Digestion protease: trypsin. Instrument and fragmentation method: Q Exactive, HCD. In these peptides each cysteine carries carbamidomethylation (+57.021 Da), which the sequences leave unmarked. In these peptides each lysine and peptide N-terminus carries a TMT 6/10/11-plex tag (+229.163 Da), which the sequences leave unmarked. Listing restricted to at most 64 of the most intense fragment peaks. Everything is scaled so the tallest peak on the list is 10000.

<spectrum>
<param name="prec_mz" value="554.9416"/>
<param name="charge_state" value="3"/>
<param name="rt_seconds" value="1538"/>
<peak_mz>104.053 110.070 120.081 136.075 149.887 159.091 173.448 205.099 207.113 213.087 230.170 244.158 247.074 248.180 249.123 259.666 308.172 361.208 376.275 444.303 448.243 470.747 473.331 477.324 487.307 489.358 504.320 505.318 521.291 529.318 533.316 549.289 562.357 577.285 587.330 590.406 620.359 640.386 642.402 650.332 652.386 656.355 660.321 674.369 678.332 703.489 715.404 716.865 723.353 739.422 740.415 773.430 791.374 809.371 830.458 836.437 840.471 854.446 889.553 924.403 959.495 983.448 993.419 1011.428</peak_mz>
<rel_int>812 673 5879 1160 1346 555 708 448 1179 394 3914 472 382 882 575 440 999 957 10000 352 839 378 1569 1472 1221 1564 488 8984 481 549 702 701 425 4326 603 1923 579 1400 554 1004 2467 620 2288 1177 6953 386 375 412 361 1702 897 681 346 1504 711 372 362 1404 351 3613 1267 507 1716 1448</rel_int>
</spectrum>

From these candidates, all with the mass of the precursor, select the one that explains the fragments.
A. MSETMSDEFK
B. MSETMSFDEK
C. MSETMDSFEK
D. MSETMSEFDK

C fits best. Looking at matched b and y ions, we get 9 for A, 8 for B, 12 for C and 7 for D.

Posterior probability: 99%
Ion assignments: imm M 104.053; imm F 120.081; whole tag 230.170; y2-18^2 244.158; int(MD) 247.074; b1 361.208; y1 376.275; b2 448.243; y2-18 487.307; y2 505.318; a3 549.289; b3 577.285; y3 652.386; b4-18 660.321; b4 678.332; y4 739.422; b5 809.371; y5-18 836.437; y5 854.446; b6 924.403; b7-18 993.419; b7 1011.428